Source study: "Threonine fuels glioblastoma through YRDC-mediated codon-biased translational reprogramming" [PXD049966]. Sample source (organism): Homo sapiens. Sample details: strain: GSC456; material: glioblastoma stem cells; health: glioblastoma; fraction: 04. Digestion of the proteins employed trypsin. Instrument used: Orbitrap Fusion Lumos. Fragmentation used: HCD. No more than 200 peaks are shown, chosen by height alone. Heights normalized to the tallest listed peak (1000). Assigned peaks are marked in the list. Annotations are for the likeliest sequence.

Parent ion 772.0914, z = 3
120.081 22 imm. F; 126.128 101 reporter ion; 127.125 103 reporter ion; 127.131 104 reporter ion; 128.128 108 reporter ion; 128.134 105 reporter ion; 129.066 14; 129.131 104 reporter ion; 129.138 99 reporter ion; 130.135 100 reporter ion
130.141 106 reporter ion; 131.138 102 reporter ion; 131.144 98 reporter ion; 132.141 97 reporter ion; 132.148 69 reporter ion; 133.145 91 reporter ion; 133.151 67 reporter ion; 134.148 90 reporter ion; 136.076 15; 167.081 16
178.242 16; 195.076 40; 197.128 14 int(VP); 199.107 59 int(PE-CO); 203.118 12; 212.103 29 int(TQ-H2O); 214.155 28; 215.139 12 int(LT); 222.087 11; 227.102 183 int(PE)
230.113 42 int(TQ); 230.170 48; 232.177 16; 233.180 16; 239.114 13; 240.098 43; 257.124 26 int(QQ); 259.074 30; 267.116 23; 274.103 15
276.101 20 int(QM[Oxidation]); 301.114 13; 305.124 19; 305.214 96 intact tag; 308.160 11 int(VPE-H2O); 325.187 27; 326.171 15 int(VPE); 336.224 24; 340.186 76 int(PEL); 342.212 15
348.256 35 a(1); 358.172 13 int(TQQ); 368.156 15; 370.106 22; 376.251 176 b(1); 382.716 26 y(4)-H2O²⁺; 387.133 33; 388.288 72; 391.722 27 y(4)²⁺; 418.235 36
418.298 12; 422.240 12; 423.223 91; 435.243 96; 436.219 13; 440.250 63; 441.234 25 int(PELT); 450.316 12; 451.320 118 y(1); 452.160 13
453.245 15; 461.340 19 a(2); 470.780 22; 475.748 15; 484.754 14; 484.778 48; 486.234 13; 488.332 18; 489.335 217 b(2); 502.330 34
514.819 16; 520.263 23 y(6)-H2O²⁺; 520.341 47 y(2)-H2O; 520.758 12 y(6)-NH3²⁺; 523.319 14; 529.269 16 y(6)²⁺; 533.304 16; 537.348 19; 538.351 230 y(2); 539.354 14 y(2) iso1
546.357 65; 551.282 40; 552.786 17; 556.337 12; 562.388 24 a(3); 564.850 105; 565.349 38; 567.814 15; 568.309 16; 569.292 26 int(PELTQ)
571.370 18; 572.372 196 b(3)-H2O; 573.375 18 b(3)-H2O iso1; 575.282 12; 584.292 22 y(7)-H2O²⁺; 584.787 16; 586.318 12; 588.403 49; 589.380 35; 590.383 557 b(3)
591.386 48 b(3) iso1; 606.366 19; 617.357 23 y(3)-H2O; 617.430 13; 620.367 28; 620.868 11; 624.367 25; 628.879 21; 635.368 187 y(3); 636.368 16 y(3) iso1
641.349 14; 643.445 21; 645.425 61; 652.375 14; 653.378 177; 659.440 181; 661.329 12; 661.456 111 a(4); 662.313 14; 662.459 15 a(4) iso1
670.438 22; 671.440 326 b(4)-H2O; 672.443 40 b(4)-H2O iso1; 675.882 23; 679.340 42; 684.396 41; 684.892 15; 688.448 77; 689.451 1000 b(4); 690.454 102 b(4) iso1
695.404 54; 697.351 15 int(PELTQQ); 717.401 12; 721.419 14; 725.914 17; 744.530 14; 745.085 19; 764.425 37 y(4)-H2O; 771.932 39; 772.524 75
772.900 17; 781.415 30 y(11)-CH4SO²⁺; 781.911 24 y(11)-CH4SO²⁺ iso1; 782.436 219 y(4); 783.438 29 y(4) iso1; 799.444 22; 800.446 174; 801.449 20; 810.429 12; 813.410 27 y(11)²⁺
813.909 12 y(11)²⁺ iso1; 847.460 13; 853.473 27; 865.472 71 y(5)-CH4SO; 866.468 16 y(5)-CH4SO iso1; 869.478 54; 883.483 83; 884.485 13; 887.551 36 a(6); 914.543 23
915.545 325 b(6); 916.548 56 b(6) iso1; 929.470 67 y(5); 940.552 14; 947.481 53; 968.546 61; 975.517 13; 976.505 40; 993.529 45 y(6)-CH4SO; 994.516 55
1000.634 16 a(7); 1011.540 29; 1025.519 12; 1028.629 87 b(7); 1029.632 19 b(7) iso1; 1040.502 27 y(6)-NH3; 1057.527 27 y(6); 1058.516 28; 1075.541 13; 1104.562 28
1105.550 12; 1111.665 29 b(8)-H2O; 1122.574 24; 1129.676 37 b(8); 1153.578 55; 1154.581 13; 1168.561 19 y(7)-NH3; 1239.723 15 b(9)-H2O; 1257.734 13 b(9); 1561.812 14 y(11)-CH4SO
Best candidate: [TMTpro]-ALTVPELTQQM[Oxidation]FD[Dehydrated]SK[TMTpro] - fair / [TMTpro]-ALTVPELTQQM[Oxidation]FDS[Dehydrated]K[TMTpro] - speculative
Precursor neutral mass: 2313.252 Da